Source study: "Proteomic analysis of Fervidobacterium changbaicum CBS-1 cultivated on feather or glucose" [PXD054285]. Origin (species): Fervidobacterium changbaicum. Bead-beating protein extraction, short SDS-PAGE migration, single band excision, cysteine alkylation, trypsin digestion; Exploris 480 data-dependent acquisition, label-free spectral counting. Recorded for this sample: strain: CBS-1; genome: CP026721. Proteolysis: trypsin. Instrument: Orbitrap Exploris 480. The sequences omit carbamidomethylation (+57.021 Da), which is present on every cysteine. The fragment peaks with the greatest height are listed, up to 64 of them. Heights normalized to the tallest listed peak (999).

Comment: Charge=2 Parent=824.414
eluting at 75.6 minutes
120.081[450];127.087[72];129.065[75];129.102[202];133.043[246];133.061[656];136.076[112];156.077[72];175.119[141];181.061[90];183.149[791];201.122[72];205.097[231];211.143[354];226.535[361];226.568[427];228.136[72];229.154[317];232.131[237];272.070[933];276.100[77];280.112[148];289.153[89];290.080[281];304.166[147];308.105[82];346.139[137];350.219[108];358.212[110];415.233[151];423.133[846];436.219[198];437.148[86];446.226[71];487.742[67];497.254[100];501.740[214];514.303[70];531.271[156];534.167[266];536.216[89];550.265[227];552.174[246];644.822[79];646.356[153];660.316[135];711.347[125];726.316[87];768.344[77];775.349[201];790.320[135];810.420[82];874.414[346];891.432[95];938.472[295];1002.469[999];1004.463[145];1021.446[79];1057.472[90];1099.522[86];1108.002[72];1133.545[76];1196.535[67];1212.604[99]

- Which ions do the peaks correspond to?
  y1 133.06
y2 232.13
y3 289.15
y4 436.22
y6 646.36
b3 350.22
b4 497.25
b5 660.32
b6 775.35
b7 874.41
b8 1002.47
b8^2 501.74
b9 1099.52
b9^2 550.27
b10 1212.60
b6-CH4SO 711.35
b7-CH4SO 810.42
b8-CH4SO 938.47
int FGV 304.17
int PIF 358.21
int PIFG 415.23
int PIFGV 514.30
imm(F) 120.08
imm(Y) 136.08

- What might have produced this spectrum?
  LVHM[Oxidation]YDVQPIFGVN
Chance of being right: 99%

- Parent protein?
  4Fe-4S dicluster domain-containing protein (CBS1_09600, A0ABX5QU33), residues 112 to 125.